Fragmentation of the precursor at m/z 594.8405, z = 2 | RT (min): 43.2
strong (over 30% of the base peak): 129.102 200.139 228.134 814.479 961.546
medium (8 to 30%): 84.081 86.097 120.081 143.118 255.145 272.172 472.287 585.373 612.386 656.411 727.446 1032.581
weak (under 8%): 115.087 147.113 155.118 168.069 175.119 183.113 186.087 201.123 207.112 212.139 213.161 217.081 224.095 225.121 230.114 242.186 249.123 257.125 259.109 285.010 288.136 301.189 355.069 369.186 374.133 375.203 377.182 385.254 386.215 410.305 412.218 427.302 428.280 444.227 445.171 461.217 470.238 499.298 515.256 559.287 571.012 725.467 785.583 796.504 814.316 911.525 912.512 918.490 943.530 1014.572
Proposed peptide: (cam)-VAFSAALSLPR - 80%
Observed mass: 1187.666 Da
Matched peaks: L/I immonium = 86.097; F immonium = 120.081; a1 = 129.102; y1 = 175.119; internal-LS-18 = 183.113; a2 = 200.139; internal-LS = 201.123; b2 = 228.134; internal-SAA = 230.114; y2-17 = 255.145; y2 = 272.172; b3 = 375.203; internal-AFSA = 377.182; y3 = 385.254; b4-18 = 444.227; y4 = 472.287; b5-18 = 515.256; y5 = 585.373; y6 = 656.411; y7 = 727.446; y8 = 814.479; y9-18 = 943.530; y9 = 961.546; y10 = 1032.581

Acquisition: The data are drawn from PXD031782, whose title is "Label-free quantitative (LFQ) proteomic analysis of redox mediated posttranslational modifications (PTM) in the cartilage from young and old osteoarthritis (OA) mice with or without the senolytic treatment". Organism of origin: Mus musculus. The sample: strain: C57BL/6; material: knee joint cartilage; health: osteoarthritis (anterior cruciate ligament transection). Protease: trypsin. Data were collected on Q Exactive HF.